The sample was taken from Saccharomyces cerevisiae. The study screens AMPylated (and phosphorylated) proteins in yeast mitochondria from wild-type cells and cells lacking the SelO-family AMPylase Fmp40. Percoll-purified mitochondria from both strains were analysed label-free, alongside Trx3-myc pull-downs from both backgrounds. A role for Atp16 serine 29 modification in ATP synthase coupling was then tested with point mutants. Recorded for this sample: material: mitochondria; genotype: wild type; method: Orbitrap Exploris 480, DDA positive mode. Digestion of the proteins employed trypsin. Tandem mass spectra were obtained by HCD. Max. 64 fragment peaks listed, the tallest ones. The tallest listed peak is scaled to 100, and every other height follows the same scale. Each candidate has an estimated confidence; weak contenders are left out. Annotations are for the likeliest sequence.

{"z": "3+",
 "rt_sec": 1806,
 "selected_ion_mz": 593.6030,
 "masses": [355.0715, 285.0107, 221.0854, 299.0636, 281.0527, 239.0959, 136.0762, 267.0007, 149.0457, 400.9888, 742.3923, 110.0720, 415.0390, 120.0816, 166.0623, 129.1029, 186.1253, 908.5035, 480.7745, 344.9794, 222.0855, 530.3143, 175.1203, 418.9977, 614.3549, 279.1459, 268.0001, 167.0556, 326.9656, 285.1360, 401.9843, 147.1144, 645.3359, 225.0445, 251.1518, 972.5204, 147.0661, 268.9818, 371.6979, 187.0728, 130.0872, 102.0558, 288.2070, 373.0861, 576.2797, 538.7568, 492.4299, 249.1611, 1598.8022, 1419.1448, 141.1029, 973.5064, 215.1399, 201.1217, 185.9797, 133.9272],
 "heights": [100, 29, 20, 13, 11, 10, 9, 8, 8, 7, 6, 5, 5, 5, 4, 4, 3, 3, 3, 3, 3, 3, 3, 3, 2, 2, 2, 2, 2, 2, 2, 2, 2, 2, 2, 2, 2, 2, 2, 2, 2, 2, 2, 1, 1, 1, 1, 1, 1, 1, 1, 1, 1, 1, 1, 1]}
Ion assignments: 175.1203: y1, 530.3143: y4, 645.3359: y5, 742.3923: y6, 371.6979: y6++, 102.0558: a1, 136.0762: Y immonium
Rank 1: EDIYDGETNPDLQNR, 0.90
Mods: none | Molecular formula: C73H111N21O31 | Monoisotopic mass: 1777.7755 Da | Precursor error: +6.6 ppm | Explained intensity: 8% | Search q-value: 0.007 | Source protein: Altered inheritance of mitochondria protein 9, mitochondrial (AIM9, P40053) | Residues whose order the peaks leave open: E1-N9, L12-N14